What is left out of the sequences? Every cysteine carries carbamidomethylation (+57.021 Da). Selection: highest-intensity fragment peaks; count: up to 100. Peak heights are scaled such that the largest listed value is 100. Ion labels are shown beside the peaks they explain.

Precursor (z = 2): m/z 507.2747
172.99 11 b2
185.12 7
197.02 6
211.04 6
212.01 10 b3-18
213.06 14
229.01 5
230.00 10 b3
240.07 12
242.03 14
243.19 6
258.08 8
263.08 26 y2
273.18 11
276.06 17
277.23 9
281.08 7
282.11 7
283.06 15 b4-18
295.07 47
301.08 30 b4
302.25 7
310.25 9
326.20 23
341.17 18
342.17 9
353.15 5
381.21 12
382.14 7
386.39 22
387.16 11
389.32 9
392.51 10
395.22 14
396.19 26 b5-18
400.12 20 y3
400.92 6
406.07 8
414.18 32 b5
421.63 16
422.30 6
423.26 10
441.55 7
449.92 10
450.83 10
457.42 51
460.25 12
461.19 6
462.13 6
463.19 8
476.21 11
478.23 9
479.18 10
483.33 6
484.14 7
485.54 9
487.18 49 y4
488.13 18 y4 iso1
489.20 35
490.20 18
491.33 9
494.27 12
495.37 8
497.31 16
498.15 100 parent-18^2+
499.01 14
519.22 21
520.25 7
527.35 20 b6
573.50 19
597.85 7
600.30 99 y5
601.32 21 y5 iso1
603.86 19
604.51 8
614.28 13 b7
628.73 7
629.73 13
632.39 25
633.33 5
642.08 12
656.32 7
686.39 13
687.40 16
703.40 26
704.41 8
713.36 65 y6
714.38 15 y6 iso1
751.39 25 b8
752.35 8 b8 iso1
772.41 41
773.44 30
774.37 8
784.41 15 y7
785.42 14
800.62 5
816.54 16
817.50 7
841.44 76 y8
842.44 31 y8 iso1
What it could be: {"TAGAILSHPF": 0.99}
Molecular formula: C47H72N12O13
Precursor mass error: +0.7 ppm
Backbone bonds with an ion: 7 of 9
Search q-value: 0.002
Protein: carbonic anhydrase (HNR31_000656, A0A7V9Z4J8)
Position in protein: 63-72
Order not shown by the fragments: T1-A2, P9-F10

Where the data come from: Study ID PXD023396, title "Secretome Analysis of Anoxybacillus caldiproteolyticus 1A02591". Derived from Thermaerobacillus caldiproteolyticus. The sample: strain: 1A02591; material: culture supernatant (secretome); medium: casein medium (0.3% casein, 0.2% yeast extract, artificial seawater, pH 7.5); time: 12 h growth at 55°C; extract: TCA/acetone precipitated proteins, trypsin digest; genome: JAEILW000000000. The sample was digested using trypsin. Spectra were acquired by CID fragmentation; the instrument was LTQ Orbitrap Elite. Expect fragment mass errors of up to 0.5 m/z.